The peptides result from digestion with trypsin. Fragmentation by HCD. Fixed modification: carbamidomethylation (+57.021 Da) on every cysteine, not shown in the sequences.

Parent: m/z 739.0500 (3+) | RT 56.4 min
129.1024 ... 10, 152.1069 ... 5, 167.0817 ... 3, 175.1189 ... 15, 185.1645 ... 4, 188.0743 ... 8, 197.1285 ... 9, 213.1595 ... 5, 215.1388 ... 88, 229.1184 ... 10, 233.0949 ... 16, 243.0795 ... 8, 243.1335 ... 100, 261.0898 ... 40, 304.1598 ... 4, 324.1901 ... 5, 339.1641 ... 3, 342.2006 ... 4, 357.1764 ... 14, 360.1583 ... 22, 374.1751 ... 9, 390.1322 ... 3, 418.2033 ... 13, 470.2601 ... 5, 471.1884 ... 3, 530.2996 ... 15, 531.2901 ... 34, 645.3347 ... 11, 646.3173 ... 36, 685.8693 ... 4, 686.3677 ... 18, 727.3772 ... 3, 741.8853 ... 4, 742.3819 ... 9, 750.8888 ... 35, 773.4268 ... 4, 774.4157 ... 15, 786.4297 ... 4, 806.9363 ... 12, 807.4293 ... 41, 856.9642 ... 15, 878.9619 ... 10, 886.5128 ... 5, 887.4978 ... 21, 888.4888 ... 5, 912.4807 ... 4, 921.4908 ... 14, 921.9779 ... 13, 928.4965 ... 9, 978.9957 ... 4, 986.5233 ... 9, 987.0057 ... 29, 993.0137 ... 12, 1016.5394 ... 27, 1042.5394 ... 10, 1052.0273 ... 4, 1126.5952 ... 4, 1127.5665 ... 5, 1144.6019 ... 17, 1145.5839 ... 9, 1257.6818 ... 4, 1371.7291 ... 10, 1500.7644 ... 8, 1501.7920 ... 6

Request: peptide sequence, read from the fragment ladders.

Since the precursor at m/z 739.0500 has charge 3+, its neutral mass is 2214.128 Da.

Series: y; read from: C-terminus; start: water plus a proton (19.018):
y1 175.1189: +156.1011 = R
y2 304.1598: +129.0409 = a gap consistent with E
y3 418.2033: +114.0435 = N
y4 531.2901: +113.0868 = L/I
y5 646.3173: +115.0272 = D
y6 774.4157: +128.0984 = K
y7 887.4978: +113.0821 = L/I
y8 1016.5394: +129.0416 = E
y9 1144.6019: +128.0625 = Q
y10 1257.6818: +113.0799 = L/I
y11 1371.7291: +114.0473 = N
y12 1500.7644: +129.0353 = E
Last y ion to MH+: 714.37 = a gap, not read here

With a proton (1.007) as the starting point, the b ladder from the N-terminus reads:
b2 243.1335: +242.1262 = a gap (could be E + L/I, or K + N, in either order)
b3 374.1751: +131.0416 = M

Joining the ladders at b 374.1751 and y 1500.7644: 341.20 = a gap, not read here

That gives <242.1262>M<341.20>ENLQELKDLN<129.0409>R; these steps do not settle the rest. Read L as L or I.

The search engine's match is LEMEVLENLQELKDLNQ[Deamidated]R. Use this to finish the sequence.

LE weighs 242.127, for the gap of 242.1262.
EVL weighs 341.195, for the gap of 341.20.
Q[Deamidated] weighs 129.043, for the gap of 129.0409.
Calculated mass 2214.120 Da; observed 2214.128 Da.

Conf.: 95%
Annotated peaks:
y1 175.1189
internal VL-CO 185.1645
internal VL 213.1595
a2 215.1388
internal EV 229.1184
internal EM-CO 233.0949
internal EM-H2O 243.0795
b2 243.1335
internal EM 261.0898
y2 304.1598
internal EVL-H2O 324.1901
internal LEN-H2O 339.1641
internal EVL 342.2006
internal LEN 357.1764
internal MEV 360.1583
b3 374.1751
internal EME 390.1322
y3 418.2033
internal LENL 470.2601
y4 531.2901
y5 646.3173
y11++ 686.3677
y12-H2O++ 741.8853
y12-NH3++ 742.3819
y12++ 750.8888
y6 774.4157
y13++ 807.4293
y14++ 856.9642
y7 887.4978
y15-H2O++ 912.4807
y15++ 921.4908
y16++ 987.0057
y8 1016.5394
y9-H2O 1126.5952
y9-NH3 1127.5665
y9 1144.6019
y10 1257.6818
y11 1371.7291
y12 1500.7644